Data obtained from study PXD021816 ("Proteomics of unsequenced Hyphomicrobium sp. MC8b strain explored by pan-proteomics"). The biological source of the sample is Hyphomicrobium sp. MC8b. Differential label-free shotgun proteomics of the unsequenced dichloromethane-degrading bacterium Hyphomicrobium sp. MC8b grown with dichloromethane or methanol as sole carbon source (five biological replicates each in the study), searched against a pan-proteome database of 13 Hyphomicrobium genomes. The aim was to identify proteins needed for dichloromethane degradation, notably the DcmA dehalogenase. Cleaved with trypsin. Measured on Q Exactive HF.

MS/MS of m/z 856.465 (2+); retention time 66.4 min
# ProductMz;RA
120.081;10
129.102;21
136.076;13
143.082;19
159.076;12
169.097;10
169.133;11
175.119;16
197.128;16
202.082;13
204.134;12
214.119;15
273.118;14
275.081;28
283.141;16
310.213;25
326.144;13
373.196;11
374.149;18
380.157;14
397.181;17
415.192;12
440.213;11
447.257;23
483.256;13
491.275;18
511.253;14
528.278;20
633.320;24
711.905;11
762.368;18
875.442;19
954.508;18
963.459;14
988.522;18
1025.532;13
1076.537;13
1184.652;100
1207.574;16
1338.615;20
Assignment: AAASNIPVLIEGESGVGK
Chance of being right: 0.99
Mods: none; Chemical formula: C74H126N20O26; Monoisotopic mass: 1710.9152 Da; Intensity explained: 61%; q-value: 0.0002
Marked peaks: 129.102 = y1-H2O; 143.082 = b2; 159.076 = internal-AS; 169.133 = internal-PV-CO; 197.128 = internal-PV; 202.082 = internal-SN; 204.134 = y2; 214.119 = b3; 273.118 = internal-ASN; 283.141 = b4-H2O; 310.213 = internal-IPV; 397.181 = b5-H2O; 415.192 = b5; 447.257 = y5; 511.253 = b6-NH3; 528.278 = b6; 633.320 = y7; 762.368 = y8; 875.442 = y9; 988.522 = y10; 1184.652 = y12
Probable co-eluting peptide: NC(+57.02)VMMLDEIDKMGR [z=2] - 175.119 = y1; 275.081 = b2; 374.149 = b3; 491.275 = y4; 963.459 = y8; 1076.537 = y9; 1207.574 = y10; 1338.615 = y11